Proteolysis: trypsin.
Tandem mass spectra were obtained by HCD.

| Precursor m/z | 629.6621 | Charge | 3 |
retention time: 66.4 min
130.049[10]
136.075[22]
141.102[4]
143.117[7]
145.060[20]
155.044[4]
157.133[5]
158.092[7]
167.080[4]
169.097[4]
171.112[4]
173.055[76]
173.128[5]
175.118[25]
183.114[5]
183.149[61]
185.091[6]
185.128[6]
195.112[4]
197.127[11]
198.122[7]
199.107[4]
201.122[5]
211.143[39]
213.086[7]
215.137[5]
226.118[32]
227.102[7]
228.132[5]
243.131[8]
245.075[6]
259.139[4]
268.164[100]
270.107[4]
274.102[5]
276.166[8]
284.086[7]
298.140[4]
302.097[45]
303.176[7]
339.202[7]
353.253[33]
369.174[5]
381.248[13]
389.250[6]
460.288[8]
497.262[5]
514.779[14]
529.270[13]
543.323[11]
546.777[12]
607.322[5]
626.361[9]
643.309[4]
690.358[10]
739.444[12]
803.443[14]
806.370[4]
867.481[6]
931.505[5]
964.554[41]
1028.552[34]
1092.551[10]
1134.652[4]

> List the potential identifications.
GDELPLGIPQLM[+15.9949]M[+15.9949]ALTR 0.99

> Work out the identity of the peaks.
[(145.060, "a2"), (155.044, "b2-H2O"), (158.092, "y1-NH3"), (173.055, "b2"), (175.118, "y1"), (259.139, "y2-NH3"), (268.164, "internal PLG"), (274.102, "a3"), (276.166, "y2"), (284.086, "b3-H2O"), (302.097, "b3"), (339.202, "internal IPQ"), (381.248, "internal LPLG"), (389.250, "y3"), (460.288, "y4"), (514.779, "y9-CH4SO(2+)"), (543.323, "y5-CH4SO"), (546.777, "y9(2+)"), (607.322, "y5"), (690.358, "y6-CH4SO"), (803.443, "y7-CH4SO"), (931.505, "y8-CH4SO"), (1028.552, "y9-CH4SO"), (1092.551, "y9")]

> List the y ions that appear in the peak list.
y1, y2, y3, y4, y5 and y9.